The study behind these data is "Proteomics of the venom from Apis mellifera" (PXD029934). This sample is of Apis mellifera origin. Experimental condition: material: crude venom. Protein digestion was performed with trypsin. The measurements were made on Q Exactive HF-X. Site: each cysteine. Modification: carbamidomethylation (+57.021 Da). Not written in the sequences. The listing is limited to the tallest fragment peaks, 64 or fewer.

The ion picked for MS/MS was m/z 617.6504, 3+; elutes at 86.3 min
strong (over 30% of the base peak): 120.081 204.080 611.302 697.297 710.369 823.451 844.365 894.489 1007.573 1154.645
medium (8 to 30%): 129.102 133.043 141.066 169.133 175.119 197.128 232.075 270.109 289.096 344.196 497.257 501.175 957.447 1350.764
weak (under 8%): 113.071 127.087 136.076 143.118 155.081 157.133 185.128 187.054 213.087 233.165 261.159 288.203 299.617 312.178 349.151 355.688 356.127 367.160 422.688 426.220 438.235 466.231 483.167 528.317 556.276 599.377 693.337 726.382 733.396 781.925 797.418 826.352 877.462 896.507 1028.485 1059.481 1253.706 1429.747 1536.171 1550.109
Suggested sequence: CAGPDPVFIAIVNANHR
Reliability: near certain, 99%
Elemental formula: C81H127N25O23S; Calculated monoisotopic mass: 1849.9257 Da; Precursor mass error: +2.0 ppm; Explained intensity: 87%; Cleavages seen: 15 of 16; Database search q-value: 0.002; Measured neutral mass: 1849.929 Da; Cleavage: one end was not made by the enzyme; Residues the ladder does not order: C1-A2
Interpreted peaks: 120.081 is immonium F, 127.087 is int GP-CO, 133.043 is a1, 155.081 is int GP, 157.133 is int IA-CO, 169.133 is int PV-CO, 175.119 is y1, 185.128 is int IA, 197.128 is int PV, 204.080 is a2, 213.087 is int PD, 232.075 is b2, 233.165 is int FI-CO, 261.159 is int FI, 270.109 is int GPD, 289.096 is b3, 312.178 is y2, 344.196 is int PVF, 355.688 is y6++, 367.160 is int GPDP, 426.220 is y3, 483.167 is b5-H2O, 497.257 is y4, 501.175 is b5, 528.317 is int PVFIA, 556.276 is int PDPVF, 611.302 is y5, 693.337 is y6-NH3, 697.297 is b7, 710.369 is y6, 733.396 is y13++, 781.925 is y14++, 823.451 is y7, 826.352 is b8-H2O, 844.365 is b8, 877.462 is y8-NH3, 894.489 is y8, 957.447 is b9, 1007.573 is y9, 1028.485 is b10, 1154.645 is y10, 1253.706 is y11, 1350.764 is y12